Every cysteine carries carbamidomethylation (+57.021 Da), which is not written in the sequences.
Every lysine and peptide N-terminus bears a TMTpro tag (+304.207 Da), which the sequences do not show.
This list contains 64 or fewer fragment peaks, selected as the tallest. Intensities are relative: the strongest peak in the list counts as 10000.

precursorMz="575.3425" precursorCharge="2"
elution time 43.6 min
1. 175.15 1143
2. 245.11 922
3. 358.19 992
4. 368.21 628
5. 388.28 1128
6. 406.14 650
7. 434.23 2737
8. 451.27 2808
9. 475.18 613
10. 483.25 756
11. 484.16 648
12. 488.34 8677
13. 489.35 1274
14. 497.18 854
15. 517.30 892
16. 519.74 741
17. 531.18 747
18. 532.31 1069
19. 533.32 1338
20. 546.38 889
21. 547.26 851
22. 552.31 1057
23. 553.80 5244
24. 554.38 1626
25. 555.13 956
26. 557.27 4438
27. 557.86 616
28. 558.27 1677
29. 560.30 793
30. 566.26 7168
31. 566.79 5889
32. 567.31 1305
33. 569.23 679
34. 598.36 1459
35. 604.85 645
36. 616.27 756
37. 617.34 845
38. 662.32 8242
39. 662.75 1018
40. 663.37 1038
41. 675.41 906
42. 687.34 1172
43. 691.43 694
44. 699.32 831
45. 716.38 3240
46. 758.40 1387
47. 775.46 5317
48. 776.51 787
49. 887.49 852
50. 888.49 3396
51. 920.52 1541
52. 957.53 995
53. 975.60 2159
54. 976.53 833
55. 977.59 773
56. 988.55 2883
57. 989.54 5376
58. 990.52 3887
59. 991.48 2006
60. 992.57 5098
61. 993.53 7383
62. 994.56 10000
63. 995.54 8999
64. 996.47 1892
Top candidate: EVEILSR (confidence 0.70) / EVELLSR (confidence 0.30)
Fragment assignments (best match):
175.15 → y1
245.11 → y2-NH3 or y4²⁺
358.19 → y3-NH3
406.14 → a1
434.23 → b1
488.34 → y4
489.35 → y4 isotope
533.32 → b2
566.26 → prec-H2O²⁺
617.34 → y5
662.32 → b3
716.38 → y6
775.46 → b4
776.51 → b4 isotope
888.49 → b5
957.53 → b6-H2O
975.60 → b6
976.53 → b6 isotope

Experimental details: The analysed material came from Homo sapiens. Recorded for this sample: strain: Ramos; material: cells; extract: streptavidin enrichment of probe-labelled proteins (protein-directed ABPP); method: TMT multiplex, MS3, Orbitrap; multiplexed conditions: DMSO or competitors FWG-1A, FWG-1B, FWG-2A, FWG-2B (50 µM, 3 h) followed by alkyne probes FWG-3A, FWG-3B, FWG-4A, FWG-4B (10 µM, 1 h); fraction: 05. Proteins were subjected to digestion with trypsin. Fragmentation used: CID. Fragment masses are of low resolution, good to about 0.5 m/z.